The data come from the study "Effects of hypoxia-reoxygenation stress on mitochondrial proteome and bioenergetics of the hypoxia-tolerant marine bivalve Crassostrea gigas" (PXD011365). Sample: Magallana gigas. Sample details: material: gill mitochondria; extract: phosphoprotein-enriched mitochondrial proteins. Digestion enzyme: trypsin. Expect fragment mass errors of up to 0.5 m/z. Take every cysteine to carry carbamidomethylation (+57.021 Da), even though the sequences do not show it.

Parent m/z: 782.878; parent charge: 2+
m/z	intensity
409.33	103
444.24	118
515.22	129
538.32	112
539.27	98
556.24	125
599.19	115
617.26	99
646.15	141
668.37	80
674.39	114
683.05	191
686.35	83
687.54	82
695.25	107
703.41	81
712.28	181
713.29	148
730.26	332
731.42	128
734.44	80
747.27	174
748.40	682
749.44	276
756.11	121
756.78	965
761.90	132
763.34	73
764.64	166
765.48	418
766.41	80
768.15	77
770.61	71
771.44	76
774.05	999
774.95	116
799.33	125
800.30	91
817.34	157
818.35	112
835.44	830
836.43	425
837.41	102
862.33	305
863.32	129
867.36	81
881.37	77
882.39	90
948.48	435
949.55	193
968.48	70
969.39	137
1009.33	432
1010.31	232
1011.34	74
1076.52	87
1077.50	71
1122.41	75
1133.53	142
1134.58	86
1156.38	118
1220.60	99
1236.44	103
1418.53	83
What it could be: {"GDGDSGQLSPLEYVK": "99%"}
PTMs: none | Formula: C67H105N17O26 | Theoretical neutral mass: 1563.7417 Da | Matched intensity: 55% | Residues the ladder does not order: G1-G3, P10-L11, Y13-V14
Peak labels: y3 or y7-H2O^2 = 409.33, y4 = 538.32, b7-H2O = 599.19, b7 = 617.26, y12^2 = 668.37, b8-H2O = 712.28, b8 = 730.26, b8 13C = 731.42, y6 = 748.40, y6 13C = 749.44, precursor-H2O^2 = 774.05, b9-H2O = 799.33, b9 = 817.34, y7 = 835.44, y7 13C = 836.43, y8 = 948.48, y8 13C = 949.55, b11-H2O = 1009.33, b11-H2O 13C = 1010.31, y9 = 1076.52, y9 13C = 1077.50, y10 = 1133.53, y10 13C = 1134.58, b12 = 1156.38, y11 = 1220.60, b14 = 1418.53